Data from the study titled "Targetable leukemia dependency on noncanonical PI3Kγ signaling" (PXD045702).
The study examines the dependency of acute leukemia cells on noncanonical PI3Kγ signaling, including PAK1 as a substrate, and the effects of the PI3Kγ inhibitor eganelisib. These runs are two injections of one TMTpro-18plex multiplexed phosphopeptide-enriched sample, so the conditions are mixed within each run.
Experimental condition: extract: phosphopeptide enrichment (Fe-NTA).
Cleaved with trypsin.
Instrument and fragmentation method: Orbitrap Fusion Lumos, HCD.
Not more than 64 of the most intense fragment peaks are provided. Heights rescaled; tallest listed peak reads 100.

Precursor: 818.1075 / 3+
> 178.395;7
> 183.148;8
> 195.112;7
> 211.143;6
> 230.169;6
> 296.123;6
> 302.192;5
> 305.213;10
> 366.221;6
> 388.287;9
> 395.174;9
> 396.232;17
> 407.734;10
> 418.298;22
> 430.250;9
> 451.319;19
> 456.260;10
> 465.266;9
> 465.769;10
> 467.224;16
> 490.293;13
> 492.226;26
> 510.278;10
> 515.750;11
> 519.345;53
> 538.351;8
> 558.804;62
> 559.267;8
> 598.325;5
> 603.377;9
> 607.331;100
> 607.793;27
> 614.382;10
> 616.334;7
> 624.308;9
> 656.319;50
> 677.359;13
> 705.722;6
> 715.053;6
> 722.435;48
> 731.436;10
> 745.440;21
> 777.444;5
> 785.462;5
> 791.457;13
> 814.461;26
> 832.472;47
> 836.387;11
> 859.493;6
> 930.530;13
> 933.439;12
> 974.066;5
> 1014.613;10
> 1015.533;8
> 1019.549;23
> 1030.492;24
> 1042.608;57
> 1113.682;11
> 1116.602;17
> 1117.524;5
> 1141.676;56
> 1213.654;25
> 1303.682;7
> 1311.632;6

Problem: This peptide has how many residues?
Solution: The peptide is 17 residues long.

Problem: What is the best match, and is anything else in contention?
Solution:
1. (+304.21)-LTPESPIVPPPMS(+79.97)PSSK(+304.21) (confidence 0.99)

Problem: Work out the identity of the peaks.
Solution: int PI-CO (183.15), int PP (195.11), int PI (211.14), whole tag (305.21), y5-H3PO4²⁺ (396.23), b1 (418.30), y1 (451.32), y7-H3PO4²⁺ (510.28), b2 (519.35), y2 (538.35), y8-H3PO4²⁺ (558.80), y7²⁺ (559.27), y9-H3PO4²⁺ (607.33), y8²⁺ (607.79), y9²⁺ (656.32), y4 (722.44), b4 (745.44), y5-H3PO4 (791.46), b5-H2O (814.46), b5 (832.47), a7 (1014.61), y7-H3PO4 (1019.55), b7 (1042.61), a8 (1113.68), y8-H3PO4 (1116.60), y7 (1117.52), b8 (1141.68), y9-H3PO4 (1213.65), y9 (1311.63)

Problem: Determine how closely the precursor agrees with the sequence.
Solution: That is an error of +1.0 ppm, since the calculated m/z is 818.1067.